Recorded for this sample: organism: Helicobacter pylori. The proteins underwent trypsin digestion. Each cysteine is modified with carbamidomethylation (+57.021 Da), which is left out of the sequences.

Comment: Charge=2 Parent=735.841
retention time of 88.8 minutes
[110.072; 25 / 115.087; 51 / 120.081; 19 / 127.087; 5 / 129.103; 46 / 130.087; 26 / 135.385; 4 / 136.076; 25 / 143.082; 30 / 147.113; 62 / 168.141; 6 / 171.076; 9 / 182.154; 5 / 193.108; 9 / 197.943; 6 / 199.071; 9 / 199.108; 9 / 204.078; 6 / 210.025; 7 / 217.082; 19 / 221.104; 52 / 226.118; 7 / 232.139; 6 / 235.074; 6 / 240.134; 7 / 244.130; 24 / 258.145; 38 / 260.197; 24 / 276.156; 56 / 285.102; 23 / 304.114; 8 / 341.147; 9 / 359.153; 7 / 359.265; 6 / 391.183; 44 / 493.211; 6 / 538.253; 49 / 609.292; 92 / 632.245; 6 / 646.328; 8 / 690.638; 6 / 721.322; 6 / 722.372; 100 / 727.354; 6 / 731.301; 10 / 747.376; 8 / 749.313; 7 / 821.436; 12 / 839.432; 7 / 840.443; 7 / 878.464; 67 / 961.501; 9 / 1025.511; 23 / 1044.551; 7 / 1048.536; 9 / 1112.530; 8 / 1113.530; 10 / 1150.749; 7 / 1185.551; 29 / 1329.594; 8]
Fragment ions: 147.113 = y1 +K, 276.156 = y2 +E, 391.183 = y3 +D, 538.253 = y4 +F, 609.292 = y5 +A, 722.372 = y6 +I, 821.436 = y7 +V, 878.464 = y8 +G, 1025.511 = y9 +M[+15.9949], 1112.530 = y10 +S, 143.082 = b2 +AA, 244.130 = b3 +T, 359.153 = b4 +D, 749.313 = b8, 129.103 = y1-H2O, 130.087 = y1-NH3, 258.145 = y2-H2O, 961.501 = y9-CH4SO, 1048.536 = y10-CH4SO, 226.118 = b3-H2O, 341.147 = b4-H2O, 632.245 = b7-H2O, 731.301 = b8-H2O, 115.087 = a2, 721.322 = a8, 199.071 = int. TD-H2O, 217.082 = int. TD, 235.074 = int. SM[+15.9949], 304.114 = int. TDS, 120.081 = F immonium, 1113.530 = y10 M+1
Candidate peptides: {"AATDSM[+15.9949]GVIAFDEK": 0.99}
Mods: oxidation on M6
Chemical formula: C62H99N15O24S
Share of listed intensity explained: 72%
Bond coverage: 12 of 13
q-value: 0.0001
From protein: Tryptophan--tRNA ligase (trpS, P56396)
Organism: Helicobacter pylori
Stretches of unproven order: none